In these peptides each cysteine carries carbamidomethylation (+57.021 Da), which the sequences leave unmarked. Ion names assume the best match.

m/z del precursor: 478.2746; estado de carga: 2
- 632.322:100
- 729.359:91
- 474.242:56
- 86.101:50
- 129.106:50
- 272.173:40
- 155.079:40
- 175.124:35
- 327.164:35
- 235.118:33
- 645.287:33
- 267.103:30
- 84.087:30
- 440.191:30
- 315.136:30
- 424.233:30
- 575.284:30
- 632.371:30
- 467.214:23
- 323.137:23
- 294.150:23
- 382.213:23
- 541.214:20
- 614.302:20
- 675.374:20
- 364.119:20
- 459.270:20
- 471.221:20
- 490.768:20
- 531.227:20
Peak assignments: 272.173 is y2, 474.242 is y4, 632.322 is y6, 729.359 is y7, 614.302 is y6-H2O, 327.164 is PGTA internal
First choice: LLPGTAMPR 0.98
Modified residues: none
Precursor error: +2.7 ppm
Cleavages seen: 4 of 8
Order not shown by the fragments: G4-T5, A6-M7, P8-R9

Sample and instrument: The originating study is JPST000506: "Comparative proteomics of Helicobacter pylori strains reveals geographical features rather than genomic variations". Sample conditions: organism: Helicobacter pylori. Proteolysis: trypsin.